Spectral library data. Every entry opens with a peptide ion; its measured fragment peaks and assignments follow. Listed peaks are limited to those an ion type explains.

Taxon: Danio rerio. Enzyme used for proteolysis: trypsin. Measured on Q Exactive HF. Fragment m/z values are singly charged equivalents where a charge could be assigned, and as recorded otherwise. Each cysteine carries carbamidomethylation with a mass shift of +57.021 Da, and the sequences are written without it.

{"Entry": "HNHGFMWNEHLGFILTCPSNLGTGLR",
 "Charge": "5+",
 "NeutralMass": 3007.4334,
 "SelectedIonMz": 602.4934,
 "mass_to_charge": [215.140, 252.109, 281.124, 288.204, 299.135, 345.223, 446.276, 457.756, 503.294, 616.377, 730.422, 817.444, 914.511, 917.441, 1460.623, 1579.709, 1607.696, 1720.775, 1916.904],
 "intensity": [0.062, 0.069, 0.045, 0.108, 0.043, 0.052, 0.052, 0.041, 0.681, 0.198, 0.271, 0.086, 0.346, 0.152, 0.226, 0.059, 1.000, 0.729, 0.239],
 "assignment": ["internal LT", "b_2", "internal PSN-H2O", "y_2", "internal PSN", "y_3", "y_4", "y_9++", "y_5", "y_6", "y_7", "y_8", "y_9", "b_15++", "b_12", "a_13", "b_13", "b_14", "b_16-H2O"]}
Confidence in the match: very high, 99%